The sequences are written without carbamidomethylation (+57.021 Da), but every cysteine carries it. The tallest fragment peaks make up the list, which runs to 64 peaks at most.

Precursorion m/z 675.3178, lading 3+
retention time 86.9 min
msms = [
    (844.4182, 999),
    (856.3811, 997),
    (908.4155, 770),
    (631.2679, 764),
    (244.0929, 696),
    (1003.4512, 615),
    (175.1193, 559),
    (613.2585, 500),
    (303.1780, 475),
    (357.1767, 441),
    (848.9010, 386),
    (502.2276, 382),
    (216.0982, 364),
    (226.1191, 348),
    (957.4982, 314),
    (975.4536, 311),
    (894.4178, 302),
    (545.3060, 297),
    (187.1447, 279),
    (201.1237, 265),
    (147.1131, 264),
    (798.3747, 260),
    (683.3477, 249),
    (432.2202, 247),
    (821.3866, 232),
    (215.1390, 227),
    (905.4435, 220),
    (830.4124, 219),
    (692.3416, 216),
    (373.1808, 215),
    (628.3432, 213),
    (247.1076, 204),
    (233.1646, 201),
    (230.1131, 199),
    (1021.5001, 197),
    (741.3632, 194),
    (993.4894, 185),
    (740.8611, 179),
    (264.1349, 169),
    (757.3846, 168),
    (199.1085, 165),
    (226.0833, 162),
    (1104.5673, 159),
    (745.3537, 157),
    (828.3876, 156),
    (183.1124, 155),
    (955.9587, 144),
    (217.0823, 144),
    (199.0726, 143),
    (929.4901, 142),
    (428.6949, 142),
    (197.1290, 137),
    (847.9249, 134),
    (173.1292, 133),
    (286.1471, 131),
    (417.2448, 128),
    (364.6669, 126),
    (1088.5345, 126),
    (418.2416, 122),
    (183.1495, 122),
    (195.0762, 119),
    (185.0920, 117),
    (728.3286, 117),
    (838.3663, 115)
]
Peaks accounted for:
175.1193 → y1 +R
303.1780 → y2 +Q
432.2202 → y3 +E
545.3060 → y4 +I
692.3416 → y5 +M[+15.9949]
821.3866 → y6 +E
908.4155 → y7 +S
1021.5001 → y8 +I
631.2679 → b5
728.3286 → b6 +P
364.6669 → b6²⁺
856.3811 → b7 +Q
428.6949 → b7²⁺
1003.4512 → b8 +F
502.2276 → b8²⁺
628.3432 → y5-CH4SO
757.3846 → y6-CH4SO
844.4182 → y7-CH4SO
957.4982 → y8-CH4SO
1104.5673 → y9-CH4SO
613.2585 → b5-H2O
838.3663 → b7-H2O
828.3876 → a7
975.4536 → a8
Best hit: ETREDPQFISEM[+15.9949]IEQR (firm)
Modifications: oxidation on M12; Formula: C84H134N24O32S; Calculated mass: 2022.9317 Da; Order not shown by the fragments: E1-D5

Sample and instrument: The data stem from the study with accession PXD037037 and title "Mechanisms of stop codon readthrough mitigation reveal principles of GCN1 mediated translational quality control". Organisms in this study: Caenorhabditis elegans and Homo sapiens. Digest: trypsin. Tandem mass spectra were obtained on Q Exactive HF by means of HCD fragmentation.